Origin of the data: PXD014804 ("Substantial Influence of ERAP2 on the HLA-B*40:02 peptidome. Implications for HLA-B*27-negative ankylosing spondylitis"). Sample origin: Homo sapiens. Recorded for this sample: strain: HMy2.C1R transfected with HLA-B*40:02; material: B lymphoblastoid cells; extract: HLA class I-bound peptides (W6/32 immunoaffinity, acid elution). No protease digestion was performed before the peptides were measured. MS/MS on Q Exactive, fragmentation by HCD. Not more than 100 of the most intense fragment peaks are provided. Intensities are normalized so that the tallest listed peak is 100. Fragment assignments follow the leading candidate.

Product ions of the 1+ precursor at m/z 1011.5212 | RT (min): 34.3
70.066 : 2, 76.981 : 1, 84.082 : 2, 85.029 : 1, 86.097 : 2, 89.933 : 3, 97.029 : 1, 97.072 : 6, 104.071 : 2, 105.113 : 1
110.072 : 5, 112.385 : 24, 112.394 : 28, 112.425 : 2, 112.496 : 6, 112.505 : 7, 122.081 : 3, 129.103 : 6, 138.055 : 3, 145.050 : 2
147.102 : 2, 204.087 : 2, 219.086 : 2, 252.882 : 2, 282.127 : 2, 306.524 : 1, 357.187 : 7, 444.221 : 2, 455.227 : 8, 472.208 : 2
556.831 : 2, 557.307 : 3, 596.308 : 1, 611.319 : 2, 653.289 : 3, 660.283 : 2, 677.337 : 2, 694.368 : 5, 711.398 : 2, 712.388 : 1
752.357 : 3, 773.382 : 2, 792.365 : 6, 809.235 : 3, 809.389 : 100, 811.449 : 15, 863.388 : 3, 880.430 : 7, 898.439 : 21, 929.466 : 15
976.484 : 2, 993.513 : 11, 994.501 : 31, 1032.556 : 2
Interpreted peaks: [(809.389, "b7"), (994.501, "precursor-NH3"), (811.449, "y7"), (993.513, "precursor-H2O"), (455.227, "y4"), (357.187, "b3"), (880.430, "b8"), (792.365, "b7-NH3"), (110.072, "imm(H)"), (694.368, "b6"), (557.307, "b5"), (444.221, "b4"), (677.337, "b6-NH3"), (86.097, "imm(L/I)")]
First choice: AERSLHDAL, 0.50 or AERSIHDAL, 0.50
Neutral mass: 1010.514 Da